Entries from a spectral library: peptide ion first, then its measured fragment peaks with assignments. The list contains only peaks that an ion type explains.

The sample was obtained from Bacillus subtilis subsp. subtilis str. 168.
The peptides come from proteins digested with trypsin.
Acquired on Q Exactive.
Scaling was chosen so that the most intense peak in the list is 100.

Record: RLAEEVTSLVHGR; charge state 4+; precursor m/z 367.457
102.055	54	imm E
110.072	24	imm H
157.109	11	y1-H2O
161.092	18	int(TS-CO)
173.129	35	int(VT-CO)
175.119	36	y1
183.113	20	int(VT-H2O)
185.103	12	y3 2+
185.165	100	int(LV-CO)
189.087	21	int(TS)
201.123	30	int(VT)
213.161	23	int(LV)
232.141	35	y2
242.197	13	a2
270.192	28	b2
313.236	23	a3
341.230	58	b3
369.199	73	y3
385.221	12	y7 2+
442.277	18	a4
468.269	70	y4
470.272	56	b4
571.318	21	a5
581.356	32	y5
599.316	54	b5
668.384	16	y6
Confidence: almost certain, 99%

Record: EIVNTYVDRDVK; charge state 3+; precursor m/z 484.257
102.055	8	a1
129.102	44	y1-H2O
130.086	28	y1-NH3
136.076	26	imm Y
147.113	56	y1
188.103	14	int(NT-CO)
198.087	7	int(NT-H2O)
214.118	22	int(VN)
215.140	75	a2
216.098	17	int(NT)
225.123	10	b2-H2O
228.171	6	y2-H2O
237.123	17	int(TY-CO)
243.134	9	b2
246.181	100	y2
265.118	6	int(TY)
315.166	5	int(VNT)
498.266	7	y8 2+
517.307	8	y4
546.276	8	y9-H2O 2+
555.281	12	y9 2+
632.337	7	y5
731.402	25	y6
894.470	17	y7
995.517	6	y8
1092.533	19	y9-NH3
1208.624	10	y10
Confidence: almost certain, 99%

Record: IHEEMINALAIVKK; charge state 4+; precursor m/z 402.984
104.053	45	imm M
110.072	25	imm H
129.103	100	y1-H2O
130.087	27	y1-NH3
147.113	45	y1
157.134	48	int(AL-CO)
158.093	70	int(NA-CO)
185.129	37	int(AL)
186.088	47	int(NA)
228.134	9	int(IN)
228.171	35	int(VK)
251.150	66	b2
267.111	17	int(HE)
275.208	44	y2
298.213	14	int(LAI)
299.171	30	int(INA)
370.208	11	int(NALA)
374.277	32	y3
378.139	10	int(HEE-H2O)
380.193	36	b3
396.152	14	int(HEE)
428.786	12	y8 2+
487.361	20	y4
509.237	97	b4
527.190	12	int(HEEM)
558.399	70	y5
612.283	8	a5
640.275	69	b5
671.483	36	y6
Confidence: almost certain, 99%

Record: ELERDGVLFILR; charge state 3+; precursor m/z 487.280
102.055	6	a1
120.081	60	imm F
158.093	5	y1-NH3
175.119	35	y1
215.140	16	a2
225.123	6	b2-H2O
233.165	21	int(LF-CO)
243.134	4	b2
261.160	12	int(LF)
271.175	11	y2-NH3
288.203	33	y2
384.259	3	y3-NH3
401.288	66	y3
548.357	100	y4
625.290	4	b5-H2O
661.441	40	y5
682.316	41	b6-H2O
700.321	8	b6
771.399	12	a7
781.384	40	b7-H2O
799.396	23	b7
894.466	6	b8-H2O
912.471	5	b8
1217.697	14	y10
Confidence: almost certain, 99%